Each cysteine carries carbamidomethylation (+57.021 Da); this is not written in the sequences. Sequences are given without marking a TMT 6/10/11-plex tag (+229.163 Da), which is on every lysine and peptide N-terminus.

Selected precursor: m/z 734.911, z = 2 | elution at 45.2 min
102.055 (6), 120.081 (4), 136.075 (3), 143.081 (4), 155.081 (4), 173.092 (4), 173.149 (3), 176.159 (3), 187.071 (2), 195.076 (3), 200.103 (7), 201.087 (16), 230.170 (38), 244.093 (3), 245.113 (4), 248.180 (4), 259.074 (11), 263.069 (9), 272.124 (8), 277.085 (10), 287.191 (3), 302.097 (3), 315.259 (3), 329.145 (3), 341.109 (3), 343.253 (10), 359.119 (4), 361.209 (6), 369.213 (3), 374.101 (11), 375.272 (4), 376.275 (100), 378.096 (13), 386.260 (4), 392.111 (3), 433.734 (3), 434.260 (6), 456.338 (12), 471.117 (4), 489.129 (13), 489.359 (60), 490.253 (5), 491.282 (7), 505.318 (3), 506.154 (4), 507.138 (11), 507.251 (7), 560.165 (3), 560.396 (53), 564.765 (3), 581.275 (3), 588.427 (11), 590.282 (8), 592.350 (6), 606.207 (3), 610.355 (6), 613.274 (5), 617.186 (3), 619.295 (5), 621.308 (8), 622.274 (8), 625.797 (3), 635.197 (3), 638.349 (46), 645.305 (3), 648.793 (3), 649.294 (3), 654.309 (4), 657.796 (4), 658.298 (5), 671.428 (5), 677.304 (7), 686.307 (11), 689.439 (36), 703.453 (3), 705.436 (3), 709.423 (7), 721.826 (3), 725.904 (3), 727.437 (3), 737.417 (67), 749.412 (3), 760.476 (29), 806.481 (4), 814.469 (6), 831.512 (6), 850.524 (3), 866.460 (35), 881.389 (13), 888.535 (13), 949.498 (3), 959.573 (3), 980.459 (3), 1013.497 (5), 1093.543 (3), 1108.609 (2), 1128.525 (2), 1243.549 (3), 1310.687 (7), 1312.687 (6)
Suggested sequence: MEEFDVLK 0.99
PTMs: only the fixed ones | Formula: C61[13C]8H111N11[15N]2O19S | Monoisotopic mass: 1467.8049 Da | Share of listed intensity explained: 28% | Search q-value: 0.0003
Explained peaks:
| m/z | ion |
|---|---|
| 376.275 | y1+ |
| 489.359 | y2+ |
| 230.170 | tag ion |
| 881.389 | b5+ |
| 588.427 | y3+ |
| 361.209 | b1+ |
| 102.055 | imm(E) |
| 490.253 | b2+ |
| 619.295 | b3+ |
| 120.081 | imm(F) |
| 703.453 | y4+ |
| 980.459 | b6+ |
| 850.524 | y5+ |
| 725.904 | precursor-H2O++ |
| 1093.543 | b7+ |
| 1108.609 | y7+ |
Likely interfering peptide: GFGFVEM(+15.99)DDAGAAEAIK, 3+, precursor 734.71. Ions: b2+ 434.260, b3+ 491.282, y3+ 560.396, b4+ 638.349, y4+ 689.439, b5+ 737.417, y5+ 760.476, y6+ 831.512, b6+ 866.460, y7+ 888.535, y8+ 959.573, b7+ 1013.497, b8+ 1128.525, b9+ 1243.549

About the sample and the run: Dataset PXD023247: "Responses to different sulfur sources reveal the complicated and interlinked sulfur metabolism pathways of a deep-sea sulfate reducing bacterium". Sampled organism(s): Oceanidesulfovibrio marinus. Experimental condition: run type: fraction series; strain: CS1; material: cells. The digest was prepared with trypsin. Setup: Q Exactive Plus, HCD.